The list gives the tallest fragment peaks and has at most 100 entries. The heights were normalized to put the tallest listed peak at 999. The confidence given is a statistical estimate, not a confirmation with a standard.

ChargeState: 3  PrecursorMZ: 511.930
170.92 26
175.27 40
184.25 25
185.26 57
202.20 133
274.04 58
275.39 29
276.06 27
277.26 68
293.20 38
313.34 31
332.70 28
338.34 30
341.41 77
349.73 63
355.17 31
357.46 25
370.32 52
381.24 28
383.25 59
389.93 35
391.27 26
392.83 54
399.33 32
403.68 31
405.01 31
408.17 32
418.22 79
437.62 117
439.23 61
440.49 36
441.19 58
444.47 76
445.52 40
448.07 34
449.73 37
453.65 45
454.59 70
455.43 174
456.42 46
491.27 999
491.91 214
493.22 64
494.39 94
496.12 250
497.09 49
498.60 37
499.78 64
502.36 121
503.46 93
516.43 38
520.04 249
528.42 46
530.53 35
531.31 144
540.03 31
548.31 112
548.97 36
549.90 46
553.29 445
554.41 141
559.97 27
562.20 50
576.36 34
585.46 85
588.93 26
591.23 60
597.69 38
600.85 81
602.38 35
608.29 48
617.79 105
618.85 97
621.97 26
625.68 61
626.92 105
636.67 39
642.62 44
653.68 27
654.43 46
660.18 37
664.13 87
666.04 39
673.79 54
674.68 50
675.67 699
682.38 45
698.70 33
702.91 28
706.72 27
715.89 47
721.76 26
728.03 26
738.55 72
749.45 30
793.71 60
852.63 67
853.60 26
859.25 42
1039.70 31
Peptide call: ALLRPTSLEGGPS(+79.97)R (confident)
Modifications: phosphorylation on S13; Bonds covered: 5 of 13; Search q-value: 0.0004
Annotated peaks:
b2+: 185.26
y3+: 439.23
y5-H3PO4+: 455.43
y5-H3PO4+ iso1: 456.42
b9++: 491.27
y4+: 496.12
y4+ iso1: 497.09
b10++: 520.04
b11++: 548.31
y5+: 553.29
y5+ iso1: 554.41
y6-H2O+: 664.13
y12++: 675.67
y6+: 682.38
b8+: 852.63
b8+ iso1: 853.60

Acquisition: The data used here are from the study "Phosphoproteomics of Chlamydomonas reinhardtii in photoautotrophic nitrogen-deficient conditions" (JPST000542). Sample conditions: organism: Chlamydomonas reinhardtii; material: cells; genotype: tar1-1 mutant; medium: photoautotrophic, nitrogen-deficient, air with 5% CO2. The protease used was trypsin. Measured on LTQ Orbitrap. Fragment masses are of low resolution, good to about 0.5 m/z.